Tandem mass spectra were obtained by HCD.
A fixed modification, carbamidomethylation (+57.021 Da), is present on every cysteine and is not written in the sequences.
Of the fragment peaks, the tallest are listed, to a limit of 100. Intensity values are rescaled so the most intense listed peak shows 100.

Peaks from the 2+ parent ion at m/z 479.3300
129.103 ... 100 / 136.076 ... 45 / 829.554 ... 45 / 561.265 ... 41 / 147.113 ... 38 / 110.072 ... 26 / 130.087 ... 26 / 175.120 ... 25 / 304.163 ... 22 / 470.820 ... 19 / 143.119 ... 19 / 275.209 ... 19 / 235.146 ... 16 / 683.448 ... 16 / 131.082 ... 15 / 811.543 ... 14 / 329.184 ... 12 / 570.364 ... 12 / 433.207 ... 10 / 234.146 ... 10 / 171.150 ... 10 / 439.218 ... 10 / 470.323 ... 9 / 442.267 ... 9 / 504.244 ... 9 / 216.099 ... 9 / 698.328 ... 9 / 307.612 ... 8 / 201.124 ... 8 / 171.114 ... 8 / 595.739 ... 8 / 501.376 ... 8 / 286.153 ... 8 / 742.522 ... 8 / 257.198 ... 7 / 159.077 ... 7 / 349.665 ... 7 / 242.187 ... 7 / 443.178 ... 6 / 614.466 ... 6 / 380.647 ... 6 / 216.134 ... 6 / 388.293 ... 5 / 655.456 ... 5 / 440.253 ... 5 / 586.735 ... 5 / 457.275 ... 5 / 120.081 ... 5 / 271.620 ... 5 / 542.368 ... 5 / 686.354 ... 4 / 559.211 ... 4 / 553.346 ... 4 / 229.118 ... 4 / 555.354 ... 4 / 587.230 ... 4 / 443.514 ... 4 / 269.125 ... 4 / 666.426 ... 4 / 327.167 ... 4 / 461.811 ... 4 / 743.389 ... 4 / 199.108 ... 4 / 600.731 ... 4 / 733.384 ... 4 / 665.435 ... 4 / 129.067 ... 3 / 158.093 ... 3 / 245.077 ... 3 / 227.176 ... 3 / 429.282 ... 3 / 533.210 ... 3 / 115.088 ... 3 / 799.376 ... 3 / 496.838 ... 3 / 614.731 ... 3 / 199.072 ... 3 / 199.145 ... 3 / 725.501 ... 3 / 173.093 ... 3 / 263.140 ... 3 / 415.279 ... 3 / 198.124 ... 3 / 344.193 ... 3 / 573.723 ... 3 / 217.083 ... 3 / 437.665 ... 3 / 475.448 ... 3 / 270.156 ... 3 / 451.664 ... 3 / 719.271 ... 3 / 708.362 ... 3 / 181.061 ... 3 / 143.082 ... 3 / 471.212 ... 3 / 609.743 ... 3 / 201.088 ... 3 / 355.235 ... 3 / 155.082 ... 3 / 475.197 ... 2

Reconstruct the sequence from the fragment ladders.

With a charge of 2+, the precursor at m/z 479.3300 amounts to 956.645 Da as a neutral molecule.

y series (read from the C-terminus; start 19.018, water plus a proton):
y1 147.113: +128.095 = K
y2 275.209: +128.096 = K
y3 388.293: +113.084 = L/I
y4 501.376: +113.083 = L/I
y5 614.466: +113.090 = L/I
y6 742.522: +128.056 = Q
y7 829.554: +87.032 = S
Gap from the last y ion to MH+: 128.10 = K

b series, N-terminal end first, starting from the mass of a proton (1.007):
b2 216.134: +215.127 = a gap consistent with K + S
b3 344.193: +128.059 = Q
b4 457.275: +113.082 = L/I
b5 570.364: +113.089 = L/I
b6 683.448: +113.084 = L/I
b7 811.543: +128.095 = K
MH+ minus water minus the last b ion: 128.10 = K

With a calculated mass of 956.638 Da, KSQILLKK is the matched peptide. The mass differences alone cannot distinguish L from I.

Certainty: 99%
Assignments: y1 +K 147.113, y2 +K 275.209, y3 +L 388.293, y4 +L 501.376, y5 +I 614.466, y6 +Q 742.522, y7 +S 829.554, y7^2+ 415.279, b2 +KS 216.134, b3 +Q 344.193, b4 +I 457.275, b5 +L 570.364, b6 +L 683.448, b7 +K 811.543, y1-H2O 129.103, y1-NH3 130.087, y2-H2O 257.198, y6-NH3 725.501, b2-H2O 198.124, b2-NH3 199.108, b3-NH3 327.167, b4-NH3 440.253, b6-H2O 665.435, b6-NH3 666.426, a4 429.282, a5 542.368, a6 655.456, precursor-H2O^2+ 470.323, SQI internal 329.184, QIL internal 355.235, SQIL internal 442.267